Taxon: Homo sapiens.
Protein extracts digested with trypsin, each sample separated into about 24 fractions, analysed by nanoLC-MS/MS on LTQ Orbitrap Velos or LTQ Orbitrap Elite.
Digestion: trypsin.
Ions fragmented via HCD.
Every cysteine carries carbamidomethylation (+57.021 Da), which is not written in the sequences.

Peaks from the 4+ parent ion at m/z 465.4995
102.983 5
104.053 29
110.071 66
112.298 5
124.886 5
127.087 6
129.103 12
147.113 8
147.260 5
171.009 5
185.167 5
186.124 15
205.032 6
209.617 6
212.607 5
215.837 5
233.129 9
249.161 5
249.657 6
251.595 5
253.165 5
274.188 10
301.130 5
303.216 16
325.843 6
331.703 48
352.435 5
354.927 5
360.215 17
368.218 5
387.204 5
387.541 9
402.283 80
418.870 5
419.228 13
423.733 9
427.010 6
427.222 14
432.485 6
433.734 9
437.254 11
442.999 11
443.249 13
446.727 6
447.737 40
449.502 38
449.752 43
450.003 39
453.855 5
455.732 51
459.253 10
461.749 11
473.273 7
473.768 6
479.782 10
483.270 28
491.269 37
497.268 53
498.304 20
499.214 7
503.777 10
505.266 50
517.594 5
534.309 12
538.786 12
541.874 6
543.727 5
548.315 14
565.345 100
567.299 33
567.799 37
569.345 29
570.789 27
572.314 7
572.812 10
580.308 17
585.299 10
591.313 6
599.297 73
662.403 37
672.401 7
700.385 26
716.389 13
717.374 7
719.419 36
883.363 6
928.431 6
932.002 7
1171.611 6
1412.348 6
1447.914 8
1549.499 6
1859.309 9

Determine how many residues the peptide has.
Number of residues: 16.

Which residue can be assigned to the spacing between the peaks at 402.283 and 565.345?
Here the gap is 163.062, a match for tyrosine (Y) with its residue mass of 163.063.

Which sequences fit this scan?
IRIDAMHGVM[Oxidation]GPYVRK
Estimated confidence: 99%
Other contenders: none

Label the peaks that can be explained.
147.11	y1
303.22	y2
402.28	y3
565.35	y4
662.40	y5
331.70	y5^2
719.42	y6
360.22	y6^2
433.73	y7^2
483.27	y8^2
580.31	y10^2
387.20	y10^3
498.30	b4
249.66	b4^2
569.35	b5
700.39	b6
419.23	b7^2
447.74	b8^2
497.27	b9^2
570.79	b10^2
599.30	b11^2
129.10	y1-H2O
548.32	y4-NH3
253.17	b2-NH3
127.09	b2-NH3^2
449.50	precursor-CH4SO^4
104.05	imm M
110.07	imm H
449.75	precursor-CH4SO^4+i
450.00	precursor-CH4SO^4+2i

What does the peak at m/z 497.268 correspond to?
The m/z 497.268 peak is b9^2, meaning the first 9 residues (IRIDAMHGV), charge 2+.

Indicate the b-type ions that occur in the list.
b4, b5, b6, b7, b8, b9, b10 and b11.

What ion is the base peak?
The ion at m/z 565.345 is y4, corresponding to the last 4 residues (YVRK), charge 1+.

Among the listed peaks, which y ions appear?
y1, y2, y3, y4, y5, y6, y7, y8 and y10.